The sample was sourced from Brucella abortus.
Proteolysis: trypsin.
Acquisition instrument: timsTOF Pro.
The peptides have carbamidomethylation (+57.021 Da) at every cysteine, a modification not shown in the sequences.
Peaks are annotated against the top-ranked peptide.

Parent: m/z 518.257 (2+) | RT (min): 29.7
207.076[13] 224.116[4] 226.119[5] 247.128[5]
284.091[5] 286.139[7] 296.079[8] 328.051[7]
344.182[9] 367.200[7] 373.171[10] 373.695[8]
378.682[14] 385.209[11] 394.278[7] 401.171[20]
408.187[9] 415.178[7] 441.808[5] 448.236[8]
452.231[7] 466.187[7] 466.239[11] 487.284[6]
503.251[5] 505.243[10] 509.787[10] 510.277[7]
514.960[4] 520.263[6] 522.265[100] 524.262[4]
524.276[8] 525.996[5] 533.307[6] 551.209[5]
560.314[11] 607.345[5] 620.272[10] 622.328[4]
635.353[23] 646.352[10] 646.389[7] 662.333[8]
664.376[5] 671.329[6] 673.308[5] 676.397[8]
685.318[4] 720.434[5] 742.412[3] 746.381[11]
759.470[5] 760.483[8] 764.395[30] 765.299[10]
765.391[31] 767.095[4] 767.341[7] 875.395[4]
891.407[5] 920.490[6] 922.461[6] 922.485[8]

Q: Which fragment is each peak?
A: GVE internal 286.14; a4 373.17; y6-H2O²⁺ 373.70; b4 401.17; y3-NH3 408.19; y8-NH3²⁺ 452.23; y4-NH3 505.24; y4 522.27; y5 635.35; y6-H2O 746.38; y6 764.40; y8 920.49

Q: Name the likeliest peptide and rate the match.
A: DGVELPSYR - firm, 99%

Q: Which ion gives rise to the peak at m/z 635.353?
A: At m/z 635.353: y5, corresponding to the last 5 residues (LPSYR), charge 1+.

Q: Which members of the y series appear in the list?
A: y4, y5, y6 and y8.